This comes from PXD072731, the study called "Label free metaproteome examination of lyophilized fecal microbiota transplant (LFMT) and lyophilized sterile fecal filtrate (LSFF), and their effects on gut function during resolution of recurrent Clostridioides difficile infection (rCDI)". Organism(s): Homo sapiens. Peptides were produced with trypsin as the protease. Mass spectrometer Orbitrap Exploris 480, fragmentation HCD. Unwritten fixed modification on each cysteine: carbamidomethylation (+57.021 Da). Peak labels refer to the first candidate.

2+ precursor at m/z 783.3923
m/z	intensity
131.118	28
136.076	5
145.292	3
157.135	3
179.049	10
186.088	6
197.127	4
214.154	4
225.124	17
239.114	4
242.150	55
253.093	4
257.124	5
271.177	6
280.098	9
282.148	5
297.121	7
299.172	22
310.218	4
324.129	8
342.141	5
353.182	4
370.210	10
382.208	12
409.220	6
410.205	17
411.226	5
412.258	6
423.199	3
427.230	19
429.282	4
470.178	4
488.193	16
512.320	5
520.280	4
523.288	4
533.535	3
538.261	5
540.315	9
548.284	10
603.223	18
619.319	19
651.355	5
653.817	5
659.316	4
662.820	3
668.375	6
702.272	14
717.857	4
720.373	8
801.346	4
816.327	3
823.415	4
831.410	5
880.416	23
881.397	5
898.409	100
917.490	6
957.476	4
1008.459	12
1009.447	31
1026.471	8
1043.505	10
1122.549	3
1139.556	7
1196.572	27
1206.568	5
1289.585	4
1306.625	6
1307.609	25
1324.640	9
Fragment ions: y1 at 179.049, internal QG at 186.088, internal PV at 197.127, a2 at 214.154, b2-NH3 at 225.124, b2 at 242.150, internal DH at 253.093, internal QQ at 257.124, y2 at 280.098, internal QGL at 299.172, internal DHA at 324.129, b3-NH3 at 353.182, b3 at 370.210, b4-H2O at 409.220, b4-NH3 at 410.205, internal PVVD at 411.226, internal VDHA at 423.199, b4 at 427.230, y4-H2O at 470.178, y4 at 488.193, a5 at 512.320, b5-NH3 at 523.288, b5 at 540.315, internal PVVDH at 548.284, y5 at 603.223, internal PVVDHA at 619.319, b6-NH3 at 651.355, y12-H2O^2 at 653.817, y12^2 at 662.820, b6 at 668.375, y8 at 898.409, y9-H2O at 1008.459, y9-NH3 at 1009.447, y9 at 1026.471, y10 at 1139.556, y11 at 1196.572, y12-H2O at 1306.625, y12-NH3 at 1307.609, y12 at 1324.640
Rank 1: LQQGLQPVVDHATC (confidence 99%)
Mods: only the fixed ones | Theoretical neutral mass: 1564.7668 Da | Intensity explained: 72% | Protein match: Chymotrypsin-C (CTRC, Q99895) | Position in protein: 173-186 | Species: Homo sapiens | Termini: one end was not made by the enzyme | Stretches of unproven order: L1-Q2, P7-V9, H11-A12